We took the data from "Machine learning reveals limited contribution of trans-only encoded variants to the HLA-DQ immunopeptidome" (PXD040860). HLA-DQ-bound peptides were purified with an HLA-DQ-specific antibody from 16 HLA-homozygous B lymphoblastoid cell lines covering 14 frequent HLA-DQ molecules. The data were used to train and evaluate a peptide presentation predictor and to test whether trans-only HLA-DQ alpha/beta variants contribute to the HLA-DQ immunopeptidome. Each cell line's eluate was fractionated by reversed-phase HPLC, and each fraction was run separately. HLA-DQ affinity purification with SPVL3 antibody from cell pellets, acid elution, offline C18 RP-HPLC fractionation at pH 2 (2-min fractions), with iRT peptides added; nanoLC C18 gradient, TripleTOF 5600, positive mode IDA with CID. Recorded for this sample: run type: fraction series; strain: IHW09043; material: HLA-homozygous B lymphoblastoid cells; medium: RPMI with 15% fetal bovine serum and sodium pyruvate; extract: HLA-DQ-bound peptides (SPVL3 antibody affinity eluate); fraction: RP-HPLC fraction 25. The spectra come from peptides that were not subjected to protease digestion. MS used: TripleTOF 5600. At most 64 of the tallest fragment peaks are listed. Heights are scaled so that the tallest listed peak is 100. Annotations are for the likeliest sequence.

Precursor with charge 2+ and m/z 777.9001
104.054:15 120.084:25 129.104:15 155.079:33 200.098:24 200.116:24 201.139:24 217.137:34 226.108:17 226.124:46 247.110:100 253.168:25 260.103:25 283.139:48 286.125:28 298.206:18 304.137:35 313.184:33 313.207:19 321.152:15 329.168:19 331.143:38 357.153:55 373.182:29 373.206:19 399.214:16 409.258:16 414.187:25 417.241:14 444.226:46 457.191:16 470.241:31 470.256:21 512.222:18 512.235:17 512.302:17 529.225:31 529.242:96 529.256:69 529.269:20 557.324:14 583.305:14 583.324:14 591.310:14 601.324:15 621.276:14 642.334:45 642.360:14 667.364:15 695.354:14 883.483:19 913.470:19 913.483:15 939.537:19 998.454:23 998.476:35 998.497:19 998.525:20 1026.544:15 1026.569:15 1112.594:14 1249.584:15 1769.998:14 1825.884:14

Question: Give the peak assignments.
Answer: 247.11 (y2), 304.14 (y3), 529.24 (y5), 642.33 (y6), 998.48 (y10), 373.18 (b3), 444.23 (b4), 557.32 (b5), 913.47 (b9), 1026.54 (b10), 286.13 (y3-18), 512.22 (y5-17), 217.14 (a2), 260.10 (int MGA), 283.14 (int PQG), 313.18 (int QAL), 331.14 (int MQA), 357.15 (int PMGA), 470.24 (int PMGAL), 104.05 (imm M)

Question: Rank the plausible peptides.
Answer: LMQALPMGALPQGPM
Confidence in the match: near certain, 99%

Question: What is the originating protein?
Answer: HLA class II histocompatibility antigen gamma chain (CD74, P04233), residues 114 to 128.